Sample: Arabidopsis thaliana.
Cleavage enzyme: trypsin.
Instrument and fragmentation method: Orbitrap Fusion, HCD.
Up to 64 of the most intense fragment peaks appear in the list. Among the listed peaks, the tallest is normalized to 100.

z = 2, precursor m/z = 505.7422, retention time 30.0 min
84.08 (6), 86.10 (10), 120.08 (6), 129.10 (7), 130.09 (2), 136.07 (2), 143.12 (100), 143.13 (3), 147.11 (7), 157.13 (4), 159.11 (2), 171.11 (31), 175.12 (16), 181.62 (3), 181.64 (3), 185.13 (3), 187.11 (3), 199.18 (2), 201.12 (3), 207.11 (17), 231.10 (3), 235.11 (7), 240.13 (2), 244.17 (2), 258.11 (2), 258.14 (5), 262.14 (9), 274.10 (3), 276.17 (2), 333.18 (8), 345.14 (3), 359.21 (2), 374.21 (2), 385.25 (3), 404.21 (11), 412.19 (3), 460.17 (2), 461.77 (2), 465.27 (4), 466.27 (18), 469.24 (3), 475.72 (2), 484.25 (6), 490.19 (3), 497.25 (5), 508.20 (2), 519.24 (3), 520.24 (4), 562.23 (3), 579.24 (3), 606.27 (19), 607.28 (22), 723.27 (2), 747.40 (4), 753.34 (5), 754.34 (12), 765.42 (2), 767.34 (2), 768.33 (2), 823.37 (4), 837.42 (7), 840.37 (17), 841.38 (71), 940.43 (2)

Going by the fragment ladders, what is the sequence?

Precursor at m/z 505.7422 and 2+, hence neutral mass 1009.470 Da.

y ions, from the C-terminus, starting at water plus a proton (19.018):
y1 147.11: +128.09 = K
y2 262.14: +115.03 = D
y3 333.18: +71.04 = A
y4 404.21: +71.03 = A
y5 519.24: +115.03 = D
y6 606.27: +87.03 = S
y7 753.34: +147.07 = F
y8 840.37: +87.03 = S
Intact peptide (MH+) less the final y ion: 170.11 = maybe A + V, or G + L/I; order not shown

b ions, from the N-terminus, starting at a proton (1.007):
b2 171.11: +170.10 = maybe A + V, or G + L/I; order not shown
b3 258.14: +87.03 = S
b(n) 607.28: +349.14 = maybe W + Y; order not shown

So far the sequence reads {170.10}SFSDAADK, with masses in place of the unread parts.

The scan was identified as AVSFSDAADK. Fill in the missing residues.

170.10: AV, 170.106 by calculation
The whole peptide comes to 1009.472 Da, against 1009.470 measured.

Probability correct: 99%
Fragment annotation: 143.12 a2, 171.11 b2, 607.28 b6, 606.27 y6, 840.37 y8, 207.11 SF-CO internal, 404.21 y4, 262.14 y2, 333.18 y3, 147.11 y1, 235.11 SF internal, 129.10 y1-H2O, 120.08 imm. F, 84.08 imm. K-NH3, 258.14 b3, 753.34 y7, 274.10 SDA internal, 187.11 VS internal, 519.24 y5, 345.14 SDAA internal, 240.13 b3-H2O, 130.09 y1-NH3, 159.11 VS-CO internal